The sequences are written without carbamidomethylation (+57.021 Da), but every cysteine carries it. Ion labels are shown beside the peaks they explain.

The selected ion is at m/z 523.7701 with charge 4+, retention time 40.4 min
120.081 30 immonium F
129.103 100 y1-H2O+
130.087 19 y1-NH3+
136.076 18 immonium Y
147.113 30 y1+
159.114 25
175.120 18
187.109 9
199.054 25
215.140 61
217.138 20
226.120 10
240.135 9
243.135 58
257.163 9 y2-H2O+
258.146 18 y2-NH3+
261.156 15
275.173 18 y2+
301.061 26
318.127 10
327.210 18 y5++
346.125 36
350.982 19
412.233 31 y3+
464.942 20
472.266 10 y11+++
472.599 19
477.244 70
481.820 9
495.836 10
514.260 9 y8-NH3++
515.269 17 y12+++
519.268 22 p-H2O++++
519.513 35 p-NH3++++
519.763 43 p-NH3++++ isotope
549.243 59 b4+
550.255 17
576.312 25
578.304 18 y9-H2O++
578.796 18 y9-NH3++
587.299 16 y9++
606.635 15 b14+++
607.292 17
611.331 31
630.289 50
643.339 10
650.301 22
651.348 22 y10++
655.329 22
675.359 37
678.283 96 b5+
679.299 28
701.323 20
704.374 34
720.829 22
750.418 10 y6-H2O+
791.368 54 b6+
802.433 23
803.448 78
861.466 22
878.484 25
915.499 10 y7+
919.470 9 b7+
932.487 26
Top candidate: NRYDEIKEEFDKLHQK
Confidence: 0.99
Other candidates: n/a
Modifications: none
Molecular formula: C92H142N26O30
Precursor error: +6.1 ppm
Protein: Holliday junction recognition protein (HJURP, Q8NCD3)
Observed mass: 2091.051 Da

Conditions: The sample was obtained from Homo sapiens. Digestion was done with trypsin. For these spectra the fragmentation method was HCD.